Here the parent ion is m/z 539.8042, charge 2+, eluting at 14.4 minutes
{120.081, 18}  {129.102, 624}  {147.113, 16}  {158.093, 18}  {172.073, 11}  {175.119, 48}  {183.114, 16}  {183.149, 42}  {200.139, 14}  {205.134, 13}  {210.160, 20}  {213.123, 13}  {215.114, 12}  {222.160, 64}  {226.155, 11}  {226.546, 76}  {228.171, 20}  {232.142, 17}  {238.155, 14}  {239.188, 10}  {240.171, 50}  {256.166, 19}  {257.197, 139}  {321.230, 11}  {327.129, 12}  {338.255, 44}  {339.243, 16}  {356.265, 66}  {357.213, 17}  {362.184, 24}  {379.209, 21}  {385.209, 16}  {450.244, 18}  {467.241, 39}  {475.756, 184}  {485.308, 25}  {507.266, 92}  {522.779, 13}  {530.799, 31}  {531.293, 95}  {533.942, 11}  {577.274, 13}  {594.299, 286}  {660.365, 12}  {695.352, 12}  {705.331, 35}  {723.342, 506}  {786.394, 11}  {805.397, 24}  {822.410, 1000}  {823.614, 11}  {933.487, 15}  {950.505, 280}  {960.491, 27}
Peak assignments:
imm F 120.081
y1-NH3 158.093
y1 175.119
y2-NH3 215.114
internal KV 228.171
y2 232.142
b2-H2O 239.188
b2-NH3 240.171
b2 257.197
b3-H2O 338.255
b3 356.265
internal KVE 357.213
y3-NH3 362.184
y3 379.209
y4 450.244
y9-NH3++ 467.241
y9++ 475.756
b4 485.308
y5 507.266
parent-H2O++ 530.799
parent-NH3++ 531.293
y6-NH3 577.274
y6 594.299
y7-H2O 705.331
y7 723.342
y8 822.410
y9-NH3 933.487
y9 950.505
What it could be: {"KKVESGAFGR": "99%"}
PTMs: none | Chemical formula: C47H79N15O14 | Calculated mass: 1077.5931 Da | Protein match: Dehydrogenase (Ferpe_2053, H9UF06) | Organism: Fervidobacterium pennivorans | Order not shown by the fragments: none

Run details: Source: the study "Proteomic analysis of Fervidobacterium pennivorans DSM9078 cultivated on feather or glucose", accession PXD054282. The sample under study is from Fervidobacterium pennivorans DSM 9078. Sample conditions: strain: DSM 9078; genome: CP003260. Proteins were digested with trypsin. Tandem mass spectra were obtained on Orbitrap Exploris 480.